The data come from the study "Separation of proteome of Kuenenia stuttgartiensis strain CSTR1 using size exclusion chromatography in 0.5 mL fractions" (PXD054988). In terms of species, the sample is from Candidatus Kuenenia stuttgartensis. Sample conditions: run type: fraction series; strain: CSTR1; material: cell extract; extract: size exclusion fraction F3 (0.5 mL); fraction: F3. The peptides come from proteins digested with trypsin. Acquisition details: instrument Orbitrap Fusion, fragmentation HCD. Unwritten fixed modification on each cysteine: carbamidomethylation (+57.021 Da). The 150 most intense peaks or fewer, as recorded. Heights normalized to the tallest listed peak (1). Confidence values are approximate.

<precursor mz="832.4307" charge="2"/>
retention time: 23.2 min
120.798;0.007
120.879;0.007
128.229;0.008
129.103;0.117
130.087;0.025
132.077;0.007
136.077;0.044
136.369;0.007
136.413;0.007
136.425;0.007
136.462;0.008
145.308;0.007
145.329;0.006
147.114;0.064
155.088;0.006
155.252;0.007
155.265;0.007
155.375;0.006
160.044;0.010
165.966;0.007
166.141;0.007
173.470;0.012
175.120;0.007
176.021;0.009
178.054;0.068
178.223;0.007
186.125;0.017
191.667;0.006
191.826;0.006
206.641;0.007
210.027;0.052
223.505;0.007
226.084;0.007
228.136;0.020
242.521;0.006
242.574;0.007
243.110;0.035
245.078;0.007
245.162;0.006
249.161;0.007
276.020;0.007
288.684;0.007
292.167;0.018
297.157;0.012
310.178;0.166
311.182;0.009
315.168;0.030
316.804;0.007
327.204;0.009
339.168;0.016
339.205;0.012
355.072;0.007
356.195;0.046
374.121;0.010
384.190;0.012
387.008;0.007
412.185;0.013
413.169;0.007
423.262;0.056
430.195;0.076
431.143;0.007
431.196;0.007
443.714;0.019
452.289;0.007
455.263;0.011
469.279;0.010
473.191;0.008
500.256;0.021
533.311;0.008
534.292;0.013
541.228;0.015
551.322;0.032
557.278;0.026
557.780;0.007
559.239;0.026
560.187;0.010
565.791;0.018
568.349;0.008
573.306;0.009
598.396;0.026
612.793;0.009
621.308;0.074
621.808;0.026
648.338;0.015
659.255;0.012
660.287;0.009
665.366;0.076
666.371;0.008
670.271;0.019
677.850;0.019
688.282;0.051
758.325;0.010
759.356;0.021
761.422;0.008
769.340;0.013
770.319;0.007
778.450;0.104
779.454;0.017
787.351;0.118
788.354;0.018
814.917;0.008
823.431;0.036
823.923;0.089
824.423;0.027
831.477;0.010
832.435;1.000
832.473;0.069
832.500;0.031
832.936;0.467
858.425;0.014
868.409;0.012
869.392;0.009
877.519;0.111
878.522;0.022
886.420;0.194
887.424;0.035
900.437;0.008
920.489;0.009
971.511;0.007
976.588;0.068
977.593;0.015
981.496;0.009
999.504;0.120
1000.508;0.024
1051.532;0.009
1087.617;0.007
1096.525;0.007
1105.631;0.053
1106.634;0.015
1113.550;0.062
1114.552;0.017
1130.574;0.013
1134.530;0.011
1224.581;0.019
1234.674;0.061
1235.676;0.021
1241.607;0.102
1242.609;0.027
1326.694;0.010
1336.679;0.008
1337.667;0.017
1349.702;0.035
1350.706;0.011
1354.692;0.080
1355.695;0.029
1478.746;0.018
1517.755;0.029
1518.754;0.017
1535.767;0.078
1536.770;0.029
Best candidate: KGEDEEVVLNQLYK (0.99)
Theoretical neutral mass: 1662.8465 Da; Observed mass: 1662.847 Da
What each peak is:
129.103: y1-H2O
130.087: y1-NH3
136.077: imm. Y
147.114: y1
186.125: b2
228.136: internal-LN
243.110: internal-NQ
245.078: internal-ED
292.167: y2-H2O
297.157: b3-H2O
310.178: y2
311.182: y2 isotope
315.168: b3
327.204: internal-VLN
356.195: internal-LNQ
374.121: internal-EDE
412.185: b4-H2O
413.169: b4-NH3
423.262: y3
430.195: b4
431.143: internal-GEDE
431.196: b4 isotope
443.714: b8^2
455.263: internal-VLNQ
469.279: internal-LNQL
473.191: internal-DEEV
500.256: b9^2
533.311: y4-H2O
534.292: y4-NH3
541.228: b5-H2O
551.322: y4
557.278: b10^2
557.780: b10^2 isotope
559.239: b5
612.793: b11-NH3^2
621.308: b11^2
621.808: b11^2 isotope
648.338: y5-NH3
660.287: a6
665.366: y5
666.371: y5 isotope
670.271: b6-H2O
677.850: b12^2
688.282: b6
759.356: a7
761.422: y6-NH3
769.340: b7-H2O
770.319: b7-NH3
778.450: y6
779.454: y6 isotope
787.351: b7
788.354: b7 isotope
823.431: p-H2O^2
823.923: p-NH3^2
824.423: p-NH3^2 isotope
832.435: p^2
832.936: p^2 isotope
858.425: a8
868.409: b8-H2O
869.392: b8-NH3
877.519: y7
878.522: y7 isotope
886.420: b8
887.424: b8 isotope
971.511: a9
976.588: y8
977.593: y8 isotope
981.496: b9-H2O
999.504: b9
1000.508: b9 isotope
1087.617: y9-H2O
1096.525: b10-NH3
1105.631: y9
1106.634: y9 isotope
1113.550: b10
1114.552: b10 isotope
1224.581: b11-NH3
1234.674: y10
1235.676: y10 isotope
1241.607: b11
1242.609: b11 isotope
1326.694: a12
1336.679: b12-H2O
1337.667: b12-NH3
1349.702: y11
1350.706: y11 isotope
1354.692: b12
1355.695: b12 isotope
1478.746: y12
1517.755: b13
1518.754: b13 isotope
1535.767: y13
1536.770: y13 isotope